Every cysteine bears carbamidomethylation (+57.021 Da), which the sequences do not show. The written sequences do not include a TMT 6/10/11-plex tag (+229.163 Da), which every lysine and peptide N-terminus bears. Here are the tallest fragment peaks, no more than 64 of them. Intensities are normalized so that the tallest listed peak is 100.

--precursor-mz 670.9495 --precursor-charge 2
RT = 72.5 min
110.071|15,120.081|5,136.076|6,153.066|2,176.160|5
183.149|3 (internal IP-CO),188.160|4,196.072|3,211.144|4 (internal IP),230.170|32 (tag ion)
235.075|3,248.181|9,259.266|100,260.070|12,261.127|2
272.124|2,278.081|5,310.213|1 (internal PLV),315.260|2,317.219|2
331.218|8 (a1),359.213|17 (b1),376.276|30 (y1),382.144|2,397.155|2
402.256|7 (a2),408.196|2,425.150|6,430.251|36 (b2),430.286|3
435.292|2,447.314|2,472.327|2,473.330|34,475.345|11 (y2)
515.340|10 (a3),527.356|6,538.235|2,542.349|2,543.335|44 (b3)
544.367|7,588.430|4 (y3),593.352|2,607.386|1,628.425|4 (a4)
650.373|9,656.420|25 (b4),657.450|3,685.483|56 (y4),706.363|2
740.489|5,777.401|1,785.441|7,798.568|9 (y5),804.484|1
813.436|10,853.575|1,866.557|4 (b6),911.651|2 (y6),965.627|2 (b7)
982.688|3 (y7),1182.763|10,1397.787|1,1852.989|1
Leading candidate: EAIIPLVK
Match probability: 0.99
Other candidates: none in contention
Modifications: only the fixed ones; Theoretical neutral mass: 1339.8845 Da; Precursor mass error: -0.0 ppm; Intensity explained: 51%; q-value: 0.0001; Protein match: Carboxypeptidase 1 (ypwA, P50848)

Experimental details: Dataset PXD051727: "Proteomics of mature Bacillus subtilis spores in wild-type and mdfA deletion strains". Material from Bacillus subtilis PY79 was analysed. Recorded for this sample: strain: PY79; material: mature spores; extract: high pH reversed-phase peptide fraction; fraction: 5. The digest was prepared with trypsin. What were the spectra measured on? Orbitrap Fusion.